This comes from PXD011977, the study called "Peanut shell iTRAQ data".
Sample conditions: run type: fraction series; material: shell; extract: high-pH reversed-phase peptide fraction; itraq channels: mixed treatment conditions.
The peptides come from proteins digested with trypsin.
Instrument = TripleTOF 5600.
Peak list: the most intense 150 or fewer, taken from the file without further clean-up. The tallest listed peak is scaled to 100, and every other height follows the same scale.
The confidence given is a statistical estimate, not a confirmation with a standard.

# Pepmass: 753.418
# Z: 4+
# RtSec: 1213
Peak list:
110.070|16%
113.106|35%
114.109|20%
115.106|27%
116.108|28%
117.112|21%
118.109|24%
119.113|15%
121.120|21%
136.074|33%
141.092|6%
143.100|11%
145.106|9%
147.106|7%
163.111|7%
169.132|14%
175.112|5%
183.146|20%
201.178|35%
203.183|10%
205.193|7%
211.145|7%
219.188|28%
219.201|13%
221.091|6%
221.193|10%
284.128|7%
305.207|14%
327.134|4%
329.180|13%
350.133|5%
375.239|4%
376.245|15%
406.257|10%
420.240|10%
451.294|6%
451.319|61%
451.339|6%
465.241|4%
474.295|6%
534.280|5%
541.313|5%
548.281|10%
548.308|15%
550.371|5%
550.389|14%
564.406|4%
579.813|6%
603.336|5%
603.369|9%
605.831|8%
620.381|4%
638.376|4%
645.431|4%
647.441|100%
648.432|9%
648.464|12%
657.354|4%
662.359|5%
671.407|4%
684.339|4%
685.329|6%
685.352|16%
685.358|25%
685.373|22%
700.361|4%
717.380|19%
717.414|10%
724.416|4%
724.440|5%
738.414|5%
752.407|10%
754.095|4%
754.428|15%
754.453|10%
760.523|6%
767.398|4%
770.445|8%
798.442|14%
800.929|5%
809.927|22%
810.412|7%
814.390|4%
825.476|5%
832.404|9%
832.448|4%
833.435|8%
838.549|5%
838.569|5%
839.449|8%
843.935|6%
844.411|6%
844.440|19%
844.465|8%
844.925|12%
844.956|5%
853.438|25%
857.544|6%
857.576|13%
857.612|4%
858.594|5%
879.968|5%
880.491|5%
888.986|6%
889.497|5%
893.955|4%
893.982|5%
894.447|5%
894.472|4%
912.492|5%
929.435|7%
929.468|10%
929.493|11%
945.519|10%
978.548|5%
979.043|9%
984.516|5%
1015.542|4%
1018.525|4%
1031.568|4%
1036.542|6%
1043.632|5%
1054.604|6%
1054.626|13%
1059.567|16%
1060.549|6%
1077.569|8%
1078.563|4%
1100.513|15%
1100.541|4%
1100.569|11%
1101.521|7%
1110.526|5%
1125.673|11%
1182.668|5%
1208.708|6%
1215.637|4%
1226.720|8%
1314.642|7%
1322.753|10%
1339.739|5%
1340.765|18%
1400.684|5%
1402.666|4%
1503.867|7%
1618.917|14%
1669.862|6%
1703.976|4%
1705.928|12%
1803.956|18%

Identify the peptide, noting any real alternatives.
{"(+304.21)-TK(+304.21)SEATNYDSVYGEPIPVK(+304.21)": "99%"}

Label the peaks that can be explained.
mz,ion
451.319,y(1)+
550.389,y(2)+
647.441,y(3)+
760.523,y(4)+
857.576,y(5)+
1043.632,y(7)+
406.257,b(1)+
838.549,b(2)+
1054.626,b(4)+
1125.673,b(5)+
1226.720,b(6)+
1340.765,b(7)+
809.927,b(9)++
853.438,b(10)++
984.516,b(12)++
1208.708,b(6)-H2O+
1322.753,b(7)-H2O+
662.359,b(7)-NH3++
800.929,b(9)-H2O++
844.440,b(10)-H2O++
844.925,b(10)-NH3++
893.982,b(11)-H2O++
894.472,b(11)-NH3++
350.133,int YGE
136.074,immonium Y
113.106,reporter
114.109,reporter
115.106,reporter
116.108,reporter
117.112,reporter
118.109,reporter
119.113,reporter
121.120,reporter

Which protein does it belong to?
Proteasome subunit alpha type (Ahy_A10g047187, A0A445B1X8), residues 92 to 110; number of other genes with the same peptide: 2.

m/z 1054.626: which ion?
m/z 1054.626 is assigned as b(4)+, that is, the first 4 residues (TKSE), charge 1+.